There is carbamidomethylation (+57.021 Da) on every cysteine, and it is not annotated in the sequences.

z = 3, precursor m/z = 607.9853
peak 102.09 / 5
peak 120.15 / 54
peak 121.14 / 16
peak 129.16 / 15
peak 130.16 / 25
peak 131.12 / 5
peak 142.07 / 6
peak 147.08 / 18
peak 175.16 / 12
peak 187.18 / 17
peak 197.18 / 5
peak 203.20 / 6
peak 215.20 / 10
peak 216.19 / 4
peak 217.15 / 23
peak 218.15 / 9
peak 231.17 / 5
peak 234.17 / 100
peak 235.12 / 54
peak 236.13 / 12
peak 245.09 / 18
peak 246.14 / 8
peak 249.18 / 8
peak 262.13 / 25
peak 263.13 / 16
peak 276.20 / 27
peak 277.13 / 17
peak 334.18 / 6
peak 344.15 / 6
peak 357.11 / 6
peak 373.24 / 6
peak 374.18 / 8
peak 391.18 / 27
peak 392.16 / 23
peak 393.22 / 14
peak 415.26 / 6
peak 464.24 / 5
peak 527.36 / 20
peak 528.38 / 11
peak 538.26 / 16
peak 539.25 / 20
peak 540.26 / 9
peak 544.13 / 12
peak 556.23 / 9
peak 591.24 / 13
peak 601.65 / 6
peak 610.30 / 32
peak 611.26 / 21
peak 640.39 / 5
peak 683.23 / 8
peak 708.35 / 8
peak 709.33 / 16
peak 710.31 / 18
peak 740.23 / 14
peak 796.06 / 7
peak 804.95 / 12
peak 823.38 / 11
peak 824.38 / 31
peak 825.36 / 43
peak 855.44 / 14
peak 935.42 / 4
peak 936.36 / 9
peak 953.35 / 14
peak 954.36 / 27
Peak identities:
147.08	y1
373.24	y3
527.36	y5
640.39	y6
544.13	y10²⁺
601.65	y11²⁺
683.23	y12²⁺
740.23	y13²⁺
215.20	b2
344.15	b3
953.35	b8
129.16	y1-H2O
130.16	y1-NH3
197.18	b2-H2O
935.42	b8-H2O
708.35	a6
187.18	a2 or y3²⁺
Leading candidate: ITENYDCGTKLPGLLK (90%)
Modified residues: only the fixed ones
Formula: C80H132N20O26S
Theoretical neutral mass: 1820.9342 Da
Matched intensity: 19%
Cleavages seen: 10 of 15
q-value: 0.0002
Observed mass: 1820.934 Da
Order not shown by the fragments: I1-T2, C7-G8, T9-K10, P12-G13

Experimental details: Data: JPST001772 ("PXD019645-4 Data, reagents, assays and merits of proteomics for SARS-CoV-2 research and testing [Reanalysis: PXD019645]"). The digest was prepared with trypsin. The experiment used Orbitrap Fusion Lumos as its mass spectrometer. MS2 resolution: low (0.5 m/z tolerance).